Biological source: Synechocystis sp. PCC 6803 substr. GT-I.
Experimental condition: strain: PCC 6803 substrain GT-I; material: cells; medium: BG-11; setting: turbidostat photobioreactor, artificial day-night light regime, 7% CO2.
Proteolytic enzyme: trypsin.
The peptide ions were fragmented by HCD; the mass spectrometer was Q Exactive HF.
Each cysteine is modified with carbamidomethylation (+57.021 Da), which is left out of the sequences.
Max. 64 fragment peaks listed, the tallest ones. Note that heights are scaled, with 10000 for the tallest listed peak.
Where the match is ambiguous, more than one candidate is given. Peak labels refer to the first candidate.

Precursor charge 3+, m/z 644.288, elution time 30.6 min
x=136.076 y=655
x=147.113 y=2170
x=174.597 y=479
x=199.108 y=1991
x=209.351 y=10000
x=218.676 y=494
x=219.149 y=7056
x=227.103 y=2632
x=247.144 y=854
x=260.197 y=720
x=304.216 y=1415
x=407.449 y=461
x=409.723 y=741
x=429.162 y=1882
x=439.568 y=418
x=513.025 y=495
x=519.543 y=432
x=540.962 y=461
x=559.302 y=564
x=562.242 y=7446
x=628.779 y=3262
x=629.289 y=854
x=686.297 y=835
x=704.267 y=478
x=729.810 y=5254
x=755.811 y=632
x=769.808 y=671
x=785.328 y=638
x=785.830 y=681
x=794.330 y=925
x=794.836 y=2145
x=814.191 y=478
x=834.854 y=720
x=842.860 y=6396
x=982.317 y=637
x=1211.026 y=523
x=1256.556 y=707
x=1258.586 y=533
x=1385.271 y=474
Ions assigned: {"y1 +K": 147.113, "y2 +L": 260.197, "y7(2+)": 409.723, "y10 +CYD": 1256.556, "y10(2+)": 628.779, "y11(2+) +N[Deamidated]": 686.297, "y12(2+) +S": 729.810, "y13(2+) +E": 794.330, "y14(2+) +P": 842.860, "y14(3+)": 562.242, "b2 +FV": 247.144, "y13-H2O(2+)": 785.328, "y13-NH3(2+)": 785.830, "a2": 219.149, "internal PE-CO": 199.108, "internal PE": 227.103, "internal PESN[Deamidated]": 429.162, "imm. Y": 136.076}
Assignment: FVPESN[Deamidated]CYDDRSEALK - secure, 99%
Monoisotopic mass: 1929.8415 Da
Matched intensity: 66%
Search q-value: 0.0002
From protein: Bicarbonate transporter BicA (bicA, Q55415)
Position in protein: 525-540
Measured neutral mass: 1929.842 Da
Order taken from the database: F1-V2, C7-D9, D10-A14